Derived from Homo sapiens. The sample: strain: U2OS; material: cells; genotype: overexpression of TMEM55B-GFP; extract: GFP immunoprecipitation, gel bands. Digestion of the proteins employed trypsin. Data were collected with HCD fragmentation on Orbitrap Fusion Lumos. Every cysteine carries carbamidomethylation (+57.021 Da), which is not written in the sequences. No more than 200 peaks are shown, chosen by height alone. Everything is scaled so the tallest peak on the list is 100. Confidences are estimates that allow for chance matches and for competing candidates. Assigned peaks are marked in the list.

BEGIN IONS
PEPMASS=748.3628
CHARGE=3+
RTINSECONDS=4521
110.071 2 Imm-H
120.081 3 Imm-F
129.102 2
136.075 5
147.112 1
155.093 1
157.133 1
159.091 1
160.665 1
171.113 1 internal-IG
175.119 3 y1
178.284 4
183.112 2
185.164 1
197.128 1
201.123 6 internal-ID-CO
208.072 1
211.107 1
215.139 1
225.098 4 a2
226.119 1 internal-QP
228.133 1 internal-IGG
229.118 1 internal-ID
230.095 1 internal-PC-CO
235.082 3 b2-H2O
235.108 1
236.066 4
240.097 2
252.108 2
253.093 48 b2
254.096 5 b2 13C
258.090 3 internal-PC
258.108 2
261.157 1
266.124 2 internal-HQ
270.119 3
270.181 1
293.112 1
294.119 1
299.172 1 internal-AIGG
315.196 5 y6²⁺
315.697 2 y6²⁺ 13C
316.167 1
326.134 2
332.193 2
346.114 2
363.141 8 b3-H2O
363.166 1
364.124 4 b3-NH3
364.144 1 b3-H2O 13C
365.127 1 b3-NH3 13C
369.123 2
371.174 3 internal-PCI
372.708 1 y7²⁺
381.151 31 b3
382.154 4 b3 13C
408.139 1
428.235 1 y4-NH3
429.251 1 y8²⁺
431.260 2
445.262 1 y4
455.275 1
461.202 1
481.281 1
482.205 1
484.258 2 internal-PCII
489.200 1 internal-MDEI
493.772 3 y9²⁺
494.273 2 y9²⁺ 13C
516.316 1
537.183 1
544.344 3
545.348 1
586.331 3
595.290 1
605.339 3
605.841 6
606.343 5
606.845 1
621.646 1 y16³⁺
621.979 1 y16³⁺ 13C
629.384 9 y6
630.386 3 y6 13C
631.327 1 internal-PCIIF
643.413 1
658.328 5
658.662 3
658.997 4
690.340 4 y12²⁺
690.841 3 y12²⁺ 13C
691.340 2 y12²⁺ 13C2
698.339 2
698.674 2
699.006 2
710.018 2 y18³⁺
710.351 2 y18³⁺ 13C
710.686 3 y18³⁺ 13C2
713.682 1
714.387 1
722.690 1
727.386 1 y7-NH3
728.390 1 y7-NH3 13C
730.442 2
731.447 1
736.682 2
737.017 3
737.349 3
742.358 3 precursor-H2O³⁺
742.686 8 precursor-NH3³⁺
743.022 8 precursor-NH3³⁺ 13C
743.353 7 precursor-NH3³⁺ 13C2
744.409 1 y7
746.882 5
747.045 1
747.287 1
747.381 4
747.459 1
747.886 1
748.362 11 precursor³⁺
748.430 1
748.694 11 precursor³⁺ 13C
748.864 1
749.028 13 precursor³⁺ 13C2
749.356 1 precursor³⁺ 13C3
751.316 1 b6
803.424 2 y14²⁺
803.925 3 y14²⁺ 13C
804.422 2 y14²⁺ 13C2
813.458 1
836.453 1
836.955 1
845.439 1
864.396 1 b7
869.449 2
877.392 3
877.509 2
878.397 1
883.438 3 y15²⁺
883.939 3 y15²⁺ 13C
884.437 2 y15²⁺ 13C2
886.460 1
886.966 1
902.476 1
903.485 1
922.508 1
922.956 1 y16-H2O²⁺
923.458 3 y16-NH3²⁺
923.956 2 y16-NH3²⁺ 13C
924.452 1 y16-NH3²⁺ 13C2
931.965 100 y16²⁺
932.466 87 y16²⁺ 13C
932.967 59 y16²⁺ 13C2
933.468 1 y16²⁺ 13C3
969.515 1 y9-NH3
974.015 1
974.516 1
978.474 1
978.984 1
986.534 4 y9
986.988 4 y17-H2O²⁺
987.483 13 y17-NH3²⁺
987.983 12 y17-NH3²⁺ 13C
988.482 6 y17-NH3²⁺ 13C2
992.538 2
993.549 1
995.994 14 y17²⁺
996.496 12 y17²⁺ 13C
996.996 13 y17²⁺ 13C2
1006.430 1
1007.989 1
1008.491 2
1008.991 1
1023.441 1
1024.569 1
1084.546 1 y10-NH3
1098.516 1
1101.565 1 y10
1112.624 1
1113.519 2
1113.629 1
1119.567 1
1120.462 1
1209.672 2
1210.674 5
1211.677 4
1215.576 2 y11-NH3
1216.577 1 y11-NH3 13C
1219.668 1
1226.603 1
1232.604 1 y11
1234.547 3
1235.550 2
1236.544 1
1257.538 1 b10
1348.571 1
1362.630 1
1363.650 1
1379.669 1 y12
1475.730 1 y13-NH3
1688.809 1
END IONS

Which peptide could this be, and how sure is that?
DHQPCIIFMDEIDAIGGRR
Match probability: 0.99